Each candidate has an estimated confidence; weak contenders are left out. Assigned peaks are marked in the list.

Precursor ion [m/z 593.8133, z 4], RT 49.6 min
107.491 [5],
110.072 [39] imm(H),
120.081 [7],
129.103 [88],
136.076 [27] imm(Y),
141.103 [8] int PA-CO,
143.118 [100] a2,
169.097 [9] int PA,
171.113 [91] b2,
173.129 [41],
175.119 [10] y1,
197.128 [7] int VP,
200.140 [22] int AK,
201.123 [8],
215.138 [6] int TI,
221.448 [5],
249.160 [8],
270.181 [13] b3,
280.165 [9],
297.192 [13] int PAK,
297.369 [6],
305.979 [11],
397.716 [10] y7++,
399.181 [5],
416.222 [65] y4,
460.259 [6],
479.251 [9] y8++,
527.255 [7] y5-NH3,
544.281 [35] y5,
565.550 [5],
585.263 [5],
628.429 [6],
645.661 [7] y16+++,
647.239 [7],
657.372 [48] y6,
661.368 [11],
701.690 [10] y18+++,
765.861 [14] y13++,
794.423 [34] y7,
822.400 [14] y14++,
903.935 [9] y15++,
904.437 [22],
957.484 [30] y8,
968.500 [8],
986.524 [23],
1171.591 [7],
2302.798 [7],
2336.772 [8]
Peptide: AVVPAKYLDEDTIYHLQPSGR
Reliability: 99%
PTMs: none
Chemical formula: C107H166N28O33
Calculated mass: 2371.2172 Da
Error: +2.9 ppm
Explained intensity: 67%
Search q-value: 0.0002
Neutral mass: 2371.224 Da

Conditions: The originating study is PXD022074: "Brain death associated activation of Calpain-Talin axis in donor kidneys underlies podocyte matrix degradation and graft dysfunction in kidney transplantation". The sample derives from Homo sapiens. Sample conditions: run type: fraction series; material: kidney cortex biopsy, pooled; fraction: gel slice 15. Proteolysis: trypsin. The mass spectrometer used for acquisition was Q Exactive HF.